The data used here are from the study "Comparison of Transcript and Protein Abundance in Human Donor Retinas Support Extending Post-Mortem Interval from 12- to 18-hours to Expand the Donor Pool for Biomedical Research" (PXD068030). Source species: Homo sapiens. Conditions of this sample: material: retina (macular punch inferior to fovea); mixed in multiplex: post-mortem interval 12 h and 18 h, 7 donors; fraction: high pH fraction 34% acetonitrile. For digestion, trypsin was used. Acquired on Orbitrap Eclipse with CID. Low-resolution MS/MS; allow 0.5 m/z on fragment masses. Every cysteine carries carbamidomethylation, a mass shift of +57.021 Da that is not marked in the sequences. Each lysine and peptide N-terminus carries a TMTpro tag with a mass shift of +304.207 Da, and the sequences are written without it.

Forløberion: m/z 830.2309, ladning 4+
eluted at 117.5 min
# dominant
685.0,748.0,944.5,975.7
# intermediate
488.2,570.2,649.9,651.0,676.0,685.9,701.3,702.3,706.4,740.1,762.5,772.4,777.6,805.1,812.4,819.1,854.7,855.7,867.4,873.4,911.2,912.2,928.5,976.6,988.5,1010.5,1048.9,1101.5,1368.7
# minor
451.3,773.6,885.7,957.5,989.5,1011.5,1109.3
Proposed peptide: LLLLDLSHNSLLALEPGILDTANVEALR
Est. probability: 90%
Could also be: none
Modified residues: only the fixed ones; Formula: C143[13C]7H254N36[15N]2O45; Calculated mass: 3316.8931 Da; Matched intensity: 49%; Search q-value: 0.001; Source protein: Vasorin (VASN, Q6EMK4); Position in protein: 171-198; Organism: Homo sapiens; Measured neutral mass: 3316.894 Da
Assigned peaks:
- y4, 488.2
- y6, 701.3
- y7, 772.4
- y8, 873.4
- y9, 988.5
- y10, 1101.5
- y13, 1368.7
- y13(2+), 685.0
- b11(2+), 762.5
- b12(2+), 819.1
- b14(2+), 911.2
- b15(2+), 975.7
- b18(2+), 1109.3
- y5-17, 570.2
- y9 isotope, 989.5